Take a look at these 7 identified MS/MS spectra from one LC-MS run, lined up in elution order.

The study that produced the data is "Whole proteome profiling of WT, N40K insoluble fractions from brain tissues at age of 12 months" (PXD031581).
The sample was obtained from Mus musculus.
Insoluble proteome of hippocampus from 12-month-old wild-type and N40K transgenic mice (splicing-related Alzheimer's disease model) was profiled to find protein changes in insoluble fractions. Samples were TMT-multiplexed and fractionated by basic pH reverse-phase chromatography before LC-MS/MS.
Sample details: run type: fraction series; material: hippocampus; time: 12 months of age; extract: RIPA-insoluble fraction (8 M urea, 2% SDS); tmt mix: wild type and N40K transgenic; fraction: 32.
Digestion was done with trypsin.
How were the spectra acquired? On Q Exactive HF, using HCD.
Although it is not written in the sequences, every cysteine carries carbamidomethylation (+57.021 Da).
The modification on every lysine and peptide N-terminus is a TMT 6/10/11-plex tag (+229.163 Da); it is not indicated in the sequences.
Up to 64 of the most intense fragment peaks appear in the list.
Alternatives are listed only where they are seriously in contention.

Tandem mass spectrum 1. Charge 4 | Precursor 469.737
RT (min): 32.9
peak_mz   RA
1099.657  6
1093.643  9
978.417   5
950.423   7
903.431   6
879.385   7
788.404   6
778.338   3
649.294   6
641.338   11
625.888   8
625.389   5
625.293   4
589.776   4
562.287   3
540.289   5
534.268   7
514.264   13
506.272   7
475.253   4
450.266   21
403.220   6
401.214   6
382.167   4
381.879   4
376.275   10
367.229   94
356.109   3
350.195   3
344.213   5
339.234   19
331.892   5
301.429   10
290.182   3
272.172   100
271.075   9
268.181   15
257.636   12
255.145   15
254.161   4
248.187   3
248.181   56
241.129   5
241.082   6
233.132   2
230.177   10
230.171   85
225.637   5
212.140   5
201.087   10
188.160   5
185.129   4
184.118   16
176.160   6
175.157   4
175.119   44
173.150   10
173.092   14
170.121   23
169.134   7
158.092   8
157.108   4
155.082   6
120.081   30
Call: HM(ox)LAEEDFTREPR - very strong
PTMs: oxidation on M2
Explained intensity: 65%
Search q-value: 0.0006
From protein: Disks large homolog 3 (Dlg3, P70175)
Identified fragments:
* 120.081 = Imm-F
* 157.108 = y1-H2O
* 158.092 = y1-NH3
* 173.092 = internal AE-CO
* 175.119 = y1
* 184.118 = b1^2
* 185.129 = internal LA
* 201.087 = internal AE
* 230.171 = cleaved tag
* 254.161 = y2-H2O
* 255.145 = y2-NH3
* 257.636 = b2^2
* 272.172 = y2
* 339.234 = a1
* 367.229 = b1
* 401.214 = y3
* 403.220 = y6^2
* 450.266 = b2-CH4SO
* 514.264 = b2
* 534.268 = internal FTRE
* 540.289 = y4-NH3
* 589.776 = y9^2
* 625.293 = y10^2
* 641.338 = y5-NH3
* 788.404 = y6-NH3
* 903.431 = y7-NH3

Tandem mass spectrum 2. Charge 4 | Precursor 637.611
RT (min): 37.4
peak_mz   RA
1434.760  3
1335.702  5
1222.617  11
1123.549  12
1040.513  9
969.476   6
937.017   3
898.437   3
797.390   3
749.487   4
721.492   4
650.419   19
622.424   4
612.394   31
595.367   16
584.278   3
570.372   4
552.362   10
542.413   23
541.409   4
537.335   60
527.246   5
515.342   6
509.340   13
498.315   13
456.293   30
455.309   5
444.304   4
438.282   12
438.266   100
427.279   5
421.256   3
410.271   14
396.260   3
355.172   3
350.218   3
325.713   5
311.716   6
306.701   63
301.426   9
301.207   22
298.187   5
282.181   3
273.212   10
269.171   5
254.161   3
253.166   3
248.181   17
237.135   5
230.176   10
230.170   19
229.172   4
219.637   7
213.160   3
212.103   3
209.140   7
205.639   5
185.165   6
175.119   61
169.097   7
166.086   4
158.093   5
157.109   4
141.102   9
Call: AHVIVM(ox)AATNRPNSIDPALRR - strong
PTMs: oxidation on M6
Explained intensity: 74%
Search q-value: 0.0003
From protein: Transitional endoplasmic reticulum ATPase (Vcp, Q01853)
Identified fragments:
* 141.102 = internal PA-CO
* 157.109 = y1-H2O
* 158.093 = y1-NH3
* 169.097 = internal PA
* 175.119 = y1
* 185.165 = internal VI-CO
* 209.140 = internal HV-CO
* 212.103 = internal PN
* 213.160 = internal VI
* 219.637 = b2^2
* 230.170 = cleaved tag
* 237.135 = internal HV
* 254.161 = internal RP
* 269.171 = b3^2
* 273.212 = a1
* 282.181 = internal PAL
* 298.187 = y5-NH3^2
* 301.207 = b1
* 306.701 = y5^2
* 325.713 = b4^2
* 350.218 = internal HVI
* 410.271 = a2
* 427.279 = y3-NH3
* 438.266 = b2
* 438.282 = internal PALR
* 444.304 = y3
* 498.315 = y4-NH3
* 509.340 = a3
* 515.342 = y4
* 527.246 = internal PNSID
* 537.335 = b3
* 595.367 = y5-NH3
* 612.394 = y5
* 622.424 = a4
* 650.419 = b4
* 721.492 = a5
* 749.487 = b5

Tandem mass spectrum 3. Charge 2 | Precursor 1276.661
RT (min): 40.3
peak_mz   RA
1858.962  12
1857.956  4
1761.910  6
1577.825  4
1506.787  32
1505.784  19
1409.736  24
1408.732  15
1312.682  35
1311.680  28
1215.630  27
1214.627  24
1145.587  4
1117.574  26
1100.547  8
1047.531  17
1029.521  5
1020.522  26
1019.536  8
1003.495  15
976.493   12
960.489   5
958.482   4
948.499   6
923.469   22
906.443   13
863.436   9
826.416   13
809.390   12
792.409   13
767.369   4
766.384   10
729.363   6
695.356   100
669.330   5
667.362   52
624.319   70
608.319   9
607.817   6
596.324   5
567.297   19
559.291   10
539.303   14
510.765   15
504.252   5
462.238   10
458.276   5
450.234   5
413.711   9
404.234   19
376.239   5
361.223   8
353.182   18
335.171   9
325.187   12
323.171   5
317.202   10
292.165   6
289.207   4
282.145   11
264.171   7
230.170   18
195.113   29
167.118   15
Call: SSYGAPPSAPPPPPPPPPQGGSQR - very strong
PTMs: only the fixed ones
Explained intensity: 85%
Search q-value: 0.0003
From protein: Transmembrane protein 121B (Tmem121b, Q99MX7)
Identified fragments:
* 167.118 = internal PP-CO
* 195.113 = internal PP
* 230.170 = cleaved tag
* 282.145 = internal PPS
* 289.207 = a1
* 292.165 = internal PPP
* 317.202 = b1
* 323.171 = internal PPQ
* 353.182 = internal APPS
* 376.239 = a2
* 404.234 = b2
* 450.234 = internal PPSAP
* 504.252 = y5
* 539.303 = a3
* 567.297 = b3
* 596.324 = a4
* 607.817 = y12^2
* 608.319 = y12^2+i
* 624.319 = b4
* 667.362 = a5
* 695.356 = b5
* 729.363 = y7
* 792.409 = b6
* 809.390 = y8-NH3
* 826.416 = y8
* 906.443 = y9-NH3
* 923.469 = y9
* 948.499 = a8
* 958.482 = b8-H2O
* 976.493 = b8
* 1003.495 = y10-NH3
* 1019.536 = a9
* 1020.522 = y10
* 1029.521 = b9-H2O
* 1047.531 = b9
* 1100.547 = y11-NH3
* 1117.574 = y11
* 1214.627 = y12
* 1215.630 = y12+i
* 1311.680 = y13
* 1312.682 = y13+i
* 1408.732 = y14
* 1409.736 = y14+i
* 1505.784 = y15
* 1506.787 = y15+i
* 1857.956 = y19

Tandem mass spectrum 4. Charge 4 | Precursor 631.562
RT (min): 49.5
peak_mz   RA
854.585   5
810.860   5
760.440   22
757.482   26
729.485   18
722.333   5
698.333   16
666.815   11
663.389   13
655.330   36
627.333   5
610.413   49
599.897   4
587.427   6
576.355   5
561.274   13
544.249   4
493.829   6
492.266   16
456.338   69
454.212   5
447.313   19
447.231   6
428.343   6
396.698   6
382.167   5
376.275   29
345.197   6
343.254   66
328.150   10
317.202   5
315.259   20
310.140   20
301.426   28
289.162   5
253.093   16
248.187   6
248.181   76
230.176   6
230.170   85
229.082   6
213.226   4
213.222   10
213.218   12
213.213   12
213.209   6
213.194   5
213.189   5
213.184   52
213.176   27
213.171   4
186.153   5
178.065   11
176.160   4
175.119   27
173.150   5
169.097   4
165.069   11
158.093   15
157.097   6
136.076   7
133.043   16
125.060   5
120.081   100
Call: IIPGFM(ox)CQGGDFTRHNGTGGR - strong
PTMs: oxidation on M6
Explained intensity: 49%
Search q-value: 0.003
From protein: Peptidyl-prolyl cis-trans isomerase A (Ppia, P17742)
Identified fragments:
* 120.081 = Imm-F
* 133.043 = Imm-C(cam)
* 158.093 = y1-NH3
* 175.119 = y1
* 230.170 = cleaved tag
* 289.162 = y3
* 315.259 = a1
* 343.254 = b1
* 428.343 = a2
* 447.231 = y5
* 456.338 = b2
* 544.249 = y6-NH3
* 561.274 = y6
* 610.413 = b4
* 698.333 = y7
* 729.485 = a5
* 757.482 = b5

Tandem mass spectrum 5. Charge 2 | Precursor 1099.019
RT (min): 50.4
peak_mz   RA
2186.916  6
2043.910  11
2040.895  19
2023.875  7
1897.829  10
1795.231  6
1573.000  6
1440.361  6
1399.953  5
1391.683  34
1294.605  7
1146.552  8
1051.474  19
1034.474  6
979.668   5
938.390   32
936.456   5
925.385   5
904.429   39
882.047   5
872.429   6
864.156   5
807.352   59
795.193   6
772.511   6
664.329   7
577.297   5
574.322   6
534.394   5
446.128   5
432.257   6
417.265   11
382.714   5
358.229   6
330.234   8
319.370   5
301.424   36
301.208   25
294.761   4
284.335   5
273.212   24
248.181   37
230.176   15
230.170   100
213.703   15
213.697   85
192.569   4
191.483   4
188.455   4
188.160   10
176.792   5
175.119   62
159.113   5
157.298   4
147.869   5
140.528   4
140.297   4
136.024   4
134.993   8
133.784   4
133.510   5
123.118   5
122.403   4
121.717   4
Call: AGSCSDMLLEGGPTCASVR - strong
PTMs: only the fixed ones
Explained intensity: 45%
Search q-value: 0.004
From protein: E3 ubiquitin-protein ligase TRIM37 (Trim37, Q6PCX9)
Identified fragments:
* 175.119 = y1
* 230.170 = cleaved tag
* 273.212 = a1
* 301.208 = b1
* 330.234 = a2
* 358.229 = b2
* 417.265 = a3
* 432.257 = y4
* 807.352 = b6
* 904.429 = y9
* 938.390 = b7
* 1051.474 = b8
* 1146.552 = y11

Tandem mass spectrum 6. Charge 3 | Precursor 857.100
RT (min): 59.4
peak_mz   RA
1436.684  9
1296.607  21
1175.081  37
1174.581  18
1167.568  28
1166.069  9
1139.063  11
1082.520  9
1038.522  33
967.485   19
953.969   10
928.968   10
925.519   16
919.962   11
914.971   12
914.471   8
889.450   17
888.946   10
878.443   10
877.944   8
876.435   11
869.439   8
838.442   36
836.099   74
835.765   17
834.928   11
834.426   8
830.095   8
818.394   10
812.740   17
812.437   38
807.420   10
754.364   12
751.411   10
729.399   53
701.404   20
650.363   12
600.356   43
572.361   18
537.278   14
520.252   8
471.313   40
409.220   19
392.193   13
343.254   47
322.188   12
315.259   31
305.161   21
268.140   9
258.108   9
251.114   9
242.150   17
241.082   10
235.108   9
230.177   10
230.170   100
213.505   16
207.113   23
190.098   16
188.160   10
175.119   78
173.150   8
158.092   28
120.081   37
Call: LQEEM(ox)LQREEAESTLQSFR - very strong
PTMs: oxidation on M5
Explained intensity: 67%
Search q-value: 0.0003
From protein: Vimentin (Vim, P20152)
Identified fragments:
* 120.081 = Imm-F
* 158.092 = y1-NH3
* 175.119 = y1
* 207.113 = internal SF-CO
* 230.170 = cleaved tag
* 235.108 = internal SF
* 242.150 = internal LQ
* 258.108 = internal QE
* 305.161 = y2-NH3
* 315.259 = a1
* 322.188 = y2
* 343.254 = b1
* 392.193 = y3-NH3
* 409.220 = y3
* 471.313 = b2
* 520.252 = y4-NH3
* 537.278 = y4
* 572.361 = a3
* 600.356 = b3
* 650.363 = y5
* 701.404 = a4
* 729.399 = b4
* 751.411 = y6
* 812.437 = b5-CH4SO
* 835.765 = prec-CH4SO^3
* 838.442 = y7
* 876.435 = b5
* 925.519 = b6-CH4SO
* 967.485 = y8
* 1038.522 = y9
* 1167.568 = y10
* 1296.607 = y11

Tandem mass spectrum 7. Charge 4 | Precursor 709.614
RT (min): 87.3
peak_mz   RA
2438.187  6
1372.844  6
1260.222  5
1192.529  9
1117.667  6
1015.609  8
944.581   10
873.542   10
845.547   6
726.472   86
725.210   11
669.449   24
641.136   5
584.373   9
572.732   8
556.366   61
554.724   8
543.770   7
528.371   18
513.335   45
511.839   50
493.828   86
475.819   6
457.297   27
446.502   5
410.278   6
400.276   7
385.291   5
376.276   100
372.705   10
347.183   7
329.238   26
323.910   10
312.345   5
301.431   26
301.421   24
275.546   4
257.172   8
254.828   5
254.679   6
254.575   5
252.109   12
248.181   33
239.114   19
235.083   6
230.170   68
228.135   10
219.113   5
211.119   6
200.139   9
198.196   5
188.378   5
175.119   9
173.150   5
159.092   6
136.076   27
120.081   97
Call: VAGVLGFAATHNLYSMDDCAHK - very strong
PTMs: only the fixed ones
Explained intensity: 66%
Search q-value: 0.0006
From protein: N-terminal kinase-like protein (Scyl1, Q9EQC5)
Identified fragments:
* 120.081 = Imm-F
* 136.076 = Imm-Y
* 200.139 = internal NL-CO
* 211.119 = internal TH-CO
* 219.113 = internal FA
* 228.135 = internal NL
* 230.170 = cleaved tag
* 239.114 = internal TH
* 252.109 = internal HN
* 257.172 = y2^2
* 329.238 = b1
* 372.705 = y4^2
* 376.276 = y1
* 400.276 = b2
* 457.297 = b3
* 513.335 = y2
* 528.371 = a4
* 556.366 = b4
* 584.373 = y3
* 669.449 = b5
* 726.472 = b6
* 845.547 = a7
* 873.542 = b7
* 944.581 = b8
* 1015.609 = b9
* 1192.529 = y8